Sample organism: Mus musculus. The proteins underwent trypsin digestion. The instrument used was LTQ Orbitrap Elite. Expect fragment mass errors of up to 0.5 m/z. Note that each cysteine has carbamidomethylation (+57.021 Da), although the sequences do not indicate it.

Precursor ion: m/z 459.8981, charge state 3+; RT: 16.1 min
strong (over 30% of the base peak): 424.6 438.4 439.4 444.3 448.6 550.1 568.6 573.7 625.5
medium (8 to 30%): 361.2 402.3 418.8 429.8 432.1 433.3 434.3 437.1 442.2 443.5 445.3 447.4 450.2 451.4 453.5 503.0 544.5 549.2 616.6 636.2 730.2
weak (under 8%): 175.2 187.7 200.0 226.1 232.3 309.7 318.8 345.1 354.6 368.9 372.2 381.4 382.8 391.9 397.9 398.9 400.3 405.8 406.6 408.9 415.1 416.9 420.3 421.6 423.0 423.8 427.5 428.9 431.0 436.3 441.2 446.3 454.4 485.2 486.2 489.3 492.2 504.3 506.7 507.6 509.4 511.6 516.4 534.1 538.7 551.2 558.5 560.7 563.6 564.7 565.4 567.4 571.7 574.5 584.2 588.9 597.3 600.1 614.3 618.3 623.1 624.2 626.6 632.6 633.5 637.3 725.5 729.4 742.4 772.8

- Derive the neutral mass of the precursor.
  The neutral mass is 1376.672 Da, from (m/z − 1.00728) × 3.

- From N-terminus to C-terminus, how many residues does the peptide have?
  Its length is 12 residues.

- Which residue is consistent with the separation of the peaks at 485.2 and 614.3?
  The residue mass of glutamate (E) is 129.0, which matches the gap of 129.1.

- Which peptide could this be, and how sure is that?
  KNIEEKSGMEGR
Est. probability: 99%

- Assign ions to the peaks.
  625.5: y11^2 | 573.7: b10^2 | 568.6: y10^2 | 447.4: y8^2 | 549.2: y5 | 636.2: y6 | 443.5: b8^2 | 361.2: y3 | 637.3: y6 M+1 | 485.2: b4 | 492.2: y4 | 742.4: b6 | 614.3: b5